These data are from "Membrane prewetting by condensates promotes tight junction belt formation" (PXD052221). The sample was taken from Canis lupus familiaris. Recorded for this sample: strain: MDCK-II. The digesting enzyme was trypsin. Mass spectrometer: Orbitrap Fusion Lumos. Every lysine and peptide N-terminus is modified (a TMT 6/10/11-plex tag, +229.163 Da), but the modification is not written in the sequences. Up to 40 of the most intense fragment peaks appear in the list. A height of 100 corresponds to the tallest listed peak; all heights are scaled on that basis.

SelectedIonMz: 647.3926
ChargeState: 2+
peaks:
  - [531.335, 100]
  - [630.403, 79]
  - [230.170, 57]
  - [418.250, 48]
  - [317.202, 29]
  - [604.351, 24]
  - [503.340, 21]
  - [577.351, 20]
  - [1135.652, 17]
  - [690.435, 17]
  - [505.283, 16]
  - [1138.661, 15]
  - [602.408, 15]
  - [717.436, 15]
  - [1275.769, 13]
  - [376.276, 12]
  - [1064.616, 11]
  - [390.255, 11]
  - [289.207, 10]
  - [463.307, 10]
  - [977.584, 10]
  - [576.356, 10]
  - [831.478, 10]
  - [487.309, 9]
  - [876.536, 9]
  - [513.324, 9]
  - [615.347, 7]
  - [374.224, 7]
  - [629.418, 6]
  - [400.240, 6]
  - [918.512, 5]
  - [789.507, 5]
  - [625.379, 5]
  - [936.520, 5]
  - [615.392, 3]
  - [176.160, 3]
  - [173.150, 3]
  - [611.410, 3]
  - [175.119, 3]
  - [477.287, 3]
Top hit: STSVINSK (firm)
Modifications: only the fixed ones
Monoisotopic mass: 1292.7706 Da
Precursor error: +0.1 ppm
Intensity explained: 49%
Backbone bonds with an ion: 7 of 7
Precursor neutral mass: 1292.771 Da
Peak assignments:
- y1, 376.276
- y2, 463.307
- y3, 577.351
- y4, 690.435
- y5, 789.507
- y6, 876.536
- y7, 977.584
- b1, 317.202
- b2, 418.250
- b3, 505.283
- b4, 604.351
- b5, 717.436
- b6, 831.478
- b7, 918.512
- b2-H2O, 400.240
- a1, 289.207
- a2, 390.255
- a3, 477.287
- a4, 576.356
- whole tag, 230.170